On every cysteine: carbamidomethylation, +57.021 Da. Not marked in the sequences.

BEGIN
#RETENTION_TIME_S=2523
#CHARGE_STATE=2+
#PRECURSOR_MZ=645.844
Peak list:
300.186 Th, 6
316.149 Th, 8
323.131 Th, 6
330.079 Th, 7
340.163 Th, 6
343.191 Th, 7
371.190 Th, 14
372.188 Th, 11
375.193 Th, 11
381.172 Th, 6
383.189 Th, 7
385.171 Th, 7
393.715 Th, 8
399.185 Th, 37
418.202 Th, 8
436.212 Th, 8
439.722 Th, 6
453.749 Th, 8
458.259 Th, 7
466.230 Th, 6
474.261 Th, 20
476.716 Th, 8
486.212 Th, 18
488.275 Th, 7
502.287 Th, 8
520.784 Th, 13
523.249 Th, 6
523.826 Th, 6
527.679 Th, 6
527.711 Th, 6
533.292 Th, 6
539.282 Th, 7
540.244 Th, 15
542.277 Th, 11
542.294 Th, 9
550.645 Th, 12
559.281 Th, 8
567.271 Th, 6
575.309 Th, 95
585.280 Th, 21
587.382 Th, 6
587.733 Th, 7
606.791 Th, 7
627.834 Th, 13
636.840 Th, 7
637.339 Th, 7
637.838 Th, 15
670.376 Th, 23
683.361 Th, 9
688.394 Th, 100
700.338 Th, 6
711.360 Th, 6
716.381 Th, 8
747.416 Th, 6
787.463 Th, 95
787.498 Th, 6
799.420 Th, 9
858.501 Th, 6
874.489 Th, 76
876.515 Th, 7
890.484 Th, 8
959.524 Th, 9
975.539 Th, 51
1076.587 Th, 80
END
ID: DVTTSVLTVNNK
Estimated confidence: 99%
Other contenders: none close
Modified residues: none; Elemental formula: C54H95N15O21; Calculated mass: 1289.6827 Da; Share of listed intensity explained: 65%; Cleavages seen: 8 of 11; Observed mass: 1289.673 Da; Order taken from the database: D1-V2, N10-K12
Fragment assignments:
y3	375.19
y4	474.26
y5	575.31
y6	688.39
y7	787.46
y8	874.49
y9	975.54
y9^2	488.28
y10	1076.59
b3	316.15
b7	716.38
y6-H2O	670.38
b4-H2O	399.19
b5-H2O	486.21
b6-H2O	585.28
b8-H2O	799.42
parent-H2O^2	636.84
parent-NH3^2	637.34

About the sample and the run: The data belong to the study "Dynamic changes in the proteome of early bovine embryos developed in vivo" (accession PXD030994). Sample: Bos taurus. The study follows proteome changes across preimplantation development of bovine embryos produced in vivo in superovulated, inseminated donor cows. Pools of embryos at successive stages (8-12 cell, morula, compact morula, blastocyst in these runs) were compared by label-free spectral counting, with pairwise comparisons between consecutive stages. Experimental condition: strain: Holstein (donor dams); material: pooled embryos; setting: developed in vivo; time: blastocyst. The peptides come from proteins digested with trypsin. Note that the instrument was timsTOF Pro.